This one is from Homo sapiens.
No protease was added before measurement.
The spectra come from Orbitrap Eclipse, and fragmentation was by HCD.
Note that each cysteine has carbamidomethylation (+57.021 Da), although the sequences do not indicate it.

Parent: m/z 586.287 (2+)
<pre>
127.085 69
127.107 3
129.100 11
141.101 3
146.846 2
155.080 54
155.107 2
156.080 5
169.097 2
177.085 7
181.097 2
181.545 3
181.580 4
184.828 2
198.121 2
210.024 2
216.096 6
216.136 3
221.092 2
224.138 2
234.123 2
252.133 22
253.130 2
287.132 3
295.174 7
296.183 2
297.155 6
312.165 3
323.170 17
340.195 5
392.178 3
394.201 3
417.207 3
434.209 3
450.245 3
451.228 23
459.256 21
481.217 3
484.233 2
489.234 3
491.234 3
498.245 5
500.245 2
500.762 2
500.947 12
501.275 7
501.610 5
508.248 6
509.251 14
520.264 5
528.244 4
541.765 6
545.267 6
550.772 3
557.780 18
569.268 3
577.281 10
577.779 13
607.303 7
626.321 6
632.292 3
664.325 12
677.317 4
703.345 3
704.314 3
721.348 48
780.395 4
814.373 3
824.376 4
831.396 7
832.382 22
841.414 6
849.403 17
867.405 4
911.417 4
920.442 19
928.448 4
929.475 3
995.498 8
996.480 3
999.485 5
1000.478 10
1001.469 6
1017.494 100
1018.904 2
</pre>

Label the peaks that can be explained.
177.09 is y2 +SA, 392.18 is y4 +SQ, 520.26 is y5 +K, 607.30 is y6 +S, 664.33 is y7 +G, 721.35 is y8 +G, 849.40 is y9 +Q, 920.44 is y10 +A, 1017.49 is y11 +P, 509.25 is y11^2, 557.78 is y12^2 +P, 155.08 is b2 +GP, 252.13 is b3 +P, 323.17 is b4 +A, 451.23 is b5 +Q, 508.25 is b6 +G, 780.40 is b9 +GSK, 995.50 is b11 +SQ, 498.25 is b11^2, 541.77 is b12^2 +S, 287.13 is y3-18, 703.35 is y8-18, 704.31 is y8-17, 831.40 is y9-18, 832.38 is y9-17, 999.49 is y11-18, 1000.48 is y11-17, 500.25 is y11-18^2, 234.12 is b3-18, 434.21 is b5-17, 127.09 is a2, 224.14 is a3, 295.17 is a4, 577.28 is precursor-18^2, 577.78 is precursor-17^2, 141.10 is internal-PA-28, 169.10 is internal-PA, 216.10 is internal-SQ, 297.16 is internal-PAQ

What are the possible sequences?
GPPAQGGSKSQSA 99%

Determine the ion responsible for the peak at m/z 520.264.
m/z 520.264 is assigned as y5, that is, the last 5 residues (KSQSA), charge 1+.

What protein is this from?
Basic salivary proline-rich protein 1 (PRB1, P04280), residues 323 to 335.

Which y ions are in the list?
y2, y4, y5, y6, y7, y8, y9, y10, y11 and y12.